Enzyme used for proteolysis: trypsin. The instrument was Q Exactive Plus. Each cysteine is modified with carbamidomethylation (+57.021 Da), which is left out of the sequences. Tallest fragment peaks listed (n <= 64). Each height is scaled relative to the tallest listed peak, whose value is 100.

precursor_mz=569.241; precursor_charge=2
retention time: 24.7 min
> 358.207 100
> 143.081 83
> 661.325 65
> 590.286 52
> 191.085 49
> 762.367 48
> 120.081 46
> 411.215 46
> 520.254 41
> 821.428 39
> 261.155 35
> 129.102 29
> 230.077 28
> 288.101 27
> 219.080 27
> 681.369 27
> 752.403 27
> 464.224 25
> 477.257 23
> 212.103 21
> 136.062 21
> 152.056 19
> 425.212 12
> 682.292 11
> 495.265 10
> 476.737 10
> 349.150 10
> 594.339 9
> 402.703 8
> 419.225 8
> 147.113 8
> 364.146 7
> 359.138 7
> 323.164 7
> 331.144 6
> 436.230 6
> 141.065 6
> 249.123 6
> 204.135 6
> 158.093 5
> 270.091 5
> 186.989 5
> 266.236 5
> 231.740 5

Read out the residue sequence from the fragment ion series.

With a charge of 2+, the precursor at m/z 569.241 amounts to 1136.467 Da as a neutral molecule.

Beginning at water plus a proton (19.018), read the y ions from the C-terminus:
y1 147.113: +128.095 = K
y2 261.155: +114.042 = N
y3 358.207: +97.052 = P
y4 495.265: +137.058 = H
y5 594.339: +99.074 = V
y6 681.369: +87.030 = S
y7 752.403: +71.034 = A
From the final y ion to the full peptide (MH+): 385.07 = an unassigned stretch

What the steps support is {385.07}ASVHPNK; they leave the rest open.

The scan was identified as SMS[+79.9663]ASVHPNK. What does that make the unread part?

- SMS[+79.9663]: calculated 385.071, observed 385.07
Calculated mass 1136.469 Da; observed 1136.467 Da.

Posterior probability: 0.99
Peak assignments:
129.102  y1-18
147.113  y1
191.085  a2
212.103  internal PN
219.080  b2
261.155  y2
288.101  b3-98
358.207  y3
359.138  b4-98
411.215  y8-98^2
476.737  y9-98^2
477.257  y4-18
495.265  y4
520.254  precursor-98^2
594.339  y5
681.369  y6
682.292  b7-98
752.403  y7
821.428  y8-98